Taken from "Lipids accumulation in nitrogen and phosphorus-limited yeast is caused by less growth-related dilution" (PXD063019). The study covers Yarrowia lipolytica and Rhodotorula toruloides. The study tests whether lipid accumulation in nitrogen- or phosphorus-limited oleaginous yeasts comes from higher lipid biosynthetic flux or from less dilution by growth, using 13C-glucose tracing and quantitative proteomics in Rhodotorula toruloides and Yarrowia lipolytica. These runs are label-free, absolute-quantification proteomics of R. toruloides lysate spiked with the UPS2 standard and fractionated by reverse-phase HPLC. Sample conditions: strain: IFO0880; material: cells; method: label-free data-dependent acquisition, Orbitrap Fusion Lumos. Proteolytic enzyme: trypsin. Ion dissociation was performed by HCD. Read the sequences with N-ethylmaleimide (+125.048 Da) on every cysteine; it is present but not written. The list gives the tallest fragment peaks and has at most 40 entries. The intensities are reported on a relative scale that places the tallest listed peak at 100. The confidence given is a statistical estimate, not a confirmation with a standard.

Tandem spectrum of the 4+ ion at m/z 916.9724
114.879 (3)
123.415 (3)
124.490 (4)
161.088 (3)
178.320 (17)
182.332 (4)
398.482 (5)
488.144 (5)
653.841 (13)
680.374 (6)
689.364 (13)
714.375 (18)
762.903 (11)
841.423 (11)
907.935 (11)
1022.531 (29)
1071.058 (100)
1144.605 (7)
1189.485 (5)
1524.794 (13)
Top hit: RPSGASSPTPPSLAAFPPPSTPTAATTSGTASPPLHPR
Match probability: 0.60
Peaks accounted for: 1071.058 y22++; 1022.531 y21++; 714.375 y22+++; 689.364 b15++; 1524.794 b16; 653.841 b14++; 841.423 b9; 762.903 b16++; 1144.605 y23++